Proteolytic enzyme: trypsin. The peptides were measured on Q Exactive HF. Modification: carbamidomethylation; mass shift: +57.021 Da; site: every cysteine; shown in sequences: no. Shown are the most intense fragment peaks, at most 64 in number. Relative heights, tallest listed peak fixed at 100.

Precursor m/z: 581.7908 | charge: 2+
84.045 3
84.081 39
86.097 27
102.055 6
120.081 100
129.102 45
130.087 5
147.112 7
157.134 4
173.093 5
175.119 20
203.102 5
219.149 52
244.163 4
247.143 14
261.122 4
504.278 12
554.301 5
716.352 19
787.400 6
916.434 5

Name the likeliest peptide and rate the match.
FVEAPDESLR, 99%

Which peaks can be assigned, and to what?
120.081 imm(F)
219.149 a2
86.097 imm(L/I)
175.119 y1
716.352 y6
247.143 b2
504.278 y4
102.055 imm(E)
787.400 y7
916.434 y8
84.045 imm(E-H2O)

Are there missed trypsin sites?
No site was missed.

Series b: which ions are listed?
b2.

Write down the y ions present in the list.
y1, y4, y6, y7 and y8.

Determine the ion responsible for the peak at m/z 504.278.
Ion y4 is the peak at m/z 504.278: the last 4 residues (ESLR), charge 1+.